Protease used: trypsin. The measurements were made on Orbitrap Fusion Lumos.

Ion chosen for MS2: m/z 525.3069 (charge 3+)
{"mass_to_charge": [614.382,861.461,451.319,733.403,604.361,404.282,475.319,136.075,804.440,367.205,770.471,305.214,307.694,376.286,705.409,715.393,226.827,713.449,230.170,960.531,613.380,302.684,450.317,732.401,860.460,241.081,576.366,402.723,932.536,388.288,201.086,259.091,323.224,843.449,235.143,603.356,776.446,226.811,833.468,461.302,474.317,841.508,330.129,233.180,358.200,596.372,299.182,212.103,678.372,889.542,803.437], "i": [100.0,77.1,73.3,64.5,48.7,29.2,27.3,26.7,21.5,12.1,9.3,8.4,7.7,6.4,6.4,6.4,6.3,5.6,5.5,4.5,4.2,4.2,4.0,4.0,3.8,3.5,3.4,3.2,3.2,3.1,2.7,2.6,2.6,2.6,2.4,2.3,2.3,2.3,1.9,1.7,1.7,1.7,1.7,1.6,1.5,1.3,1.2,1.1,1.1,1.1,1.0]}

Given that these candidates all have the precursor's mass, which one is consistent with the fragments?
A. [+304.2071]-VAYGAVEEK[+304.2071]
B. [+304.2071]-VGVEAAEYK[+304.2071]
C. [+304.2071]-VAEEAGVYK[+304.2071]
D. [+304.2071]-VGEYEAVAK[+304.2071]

C, that is, [+304.2071]-VAEEAGVYK[+304.2071]. b and y ions with a match: 3 for A, 6 for B, 13 for C and 3 for D.

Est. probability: 99%
Peak annotations:
614.382	y2
861.461	b6
451.319	y1
733.403	b4
604.361	b3
404.282	b1
475.319	b2
136.075	immonium Y
804.440	b5
367.205	y7(3+)
770.471	y4
305.214	intact tag
307.694	y2(2+)
376.286	a1
705.409	a4
715.393	b4-H2O
713.449	y3
960.531	b7
241.081	internal EE-H2O
576.366	a3
932.536	a7
201.086	internal AE
259.091	internal EE
843.449	b6-H2O
776.446	a5
833.468	a6
841.508	y5
330.129	internal AEE
596.372	y2-H2O
299.182	y2-NH3(2+)